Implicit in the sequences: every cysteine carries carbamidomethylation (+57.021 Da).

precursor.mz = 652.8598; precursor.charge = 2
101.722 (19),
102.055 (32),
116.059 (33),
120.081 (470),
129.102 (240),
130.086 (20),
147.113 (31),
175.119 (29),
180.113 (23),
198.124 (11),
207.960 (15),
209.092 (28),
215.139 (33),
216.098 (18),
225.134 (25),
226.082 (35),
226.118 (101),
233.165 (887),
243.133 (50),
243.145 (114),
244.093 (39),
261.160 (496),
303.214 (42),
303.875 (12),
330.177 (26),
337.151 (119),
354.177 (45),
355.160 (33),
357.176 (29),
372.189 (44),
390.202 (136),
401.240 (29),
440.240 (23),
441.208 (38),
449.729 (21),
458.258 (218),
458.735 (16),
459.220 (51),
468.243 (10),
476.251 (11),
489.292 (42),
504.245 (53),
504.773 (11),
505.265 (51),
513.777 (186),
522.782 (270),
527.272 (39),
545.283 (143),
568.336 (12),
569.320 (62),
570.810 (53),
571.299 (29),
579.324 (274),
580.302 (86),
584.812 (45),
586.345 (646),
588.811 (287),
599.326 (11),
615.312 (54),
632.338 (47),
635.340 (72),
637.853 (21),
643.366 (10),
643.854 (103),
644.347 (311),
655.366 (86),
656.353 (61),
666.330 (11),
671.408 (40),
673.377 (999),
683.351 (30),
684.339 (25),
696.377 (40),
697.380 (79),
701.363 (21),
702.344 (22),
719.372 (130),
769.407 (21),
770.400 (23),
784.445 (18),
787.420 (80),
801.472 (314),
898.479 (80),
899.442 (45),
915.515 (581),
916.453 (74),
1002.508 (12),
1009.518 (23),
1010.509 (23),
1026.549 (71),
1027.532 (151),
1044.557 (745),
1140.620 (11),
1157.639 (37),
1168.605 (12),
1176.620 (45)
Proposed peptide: FLENKSPWRK [99%]
Mods: none
Theoretical neutral mass: 1303.7037 Da
Error: +1.0 ppm
Explained intensity: 80%
Bonds covered: 9 of 9
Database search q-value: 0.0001
Protein match: NADH dehydrogenase [ubiquinone] 1 beta subcomplex subunit 6 (NDUFB6, O95139)
Position in protein: 50-59
Species: Homo sapiens
Neutral mass: 1303.705 Da
Identified fragments:
- immonium E, 102.055
- immonium F, 120.081
- y1-H2O, 129.102
- y1-NH3, 130.086
- y1, 147.113
- internal-LE-CO, 215.139
- internal-EN-CO, 216.098
- internal-EN-H2O, 226.082
- a2, 233.165
- internal-LE, 243.133
- internal-NK, 243.145
- internal-EN, 244.093
- b2, 261.160
- y2, 303.214
- internal-NKS, 330.177
- internal-LEN, 357.176
- b3-H2O, 372.189
- b3, 390.202
- y6^2+, 401.240
- internal-PWR, 440.240
- y7^2+, 458.258
- internal-ENKS, 459.220
- a4, 476.251
- y3, 489.292
- b4, 504.245
- y8-H2O^2+, 513.777
- y8^2+, 522.782
- internal-SPWR, 527.272
- y4-H2O, 568.336
- y4-NH3, 569.320
- y9^2+, 579.324
- y4, 586.345
- b5-NH3, 615.312
- b5, 632.338
- p-H2O^2+, 643.854
- p-NH3^2+, 644.347
- y5-H2O, 655.366
- y5-NH3, 656.353
- y5, 673.377
- b6-H2O, 701.363
- b6-NH3, 702.344
- b6, 719.372
- y6-NH3, 784.445
- y6, 801.472
- y7, 915.515
- b8, 1002.508
- y8-H2O, 1026.549
- y8-NH3, 1027.532
- y8, 1044.557
- y9-NH3, 1140.620
- y9, 1157.639

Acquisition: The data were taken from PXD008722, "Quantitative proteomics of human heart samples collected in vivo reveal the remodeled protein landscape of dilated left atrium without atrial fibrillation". Species sampled: Homo sapiens. Sample conditions: material: right atrium biopsy; clinical group: mitral valve regurgitation; fraction: 6. The proteins had been digested by trypsin. Acquisition: HCD on Q Exactive.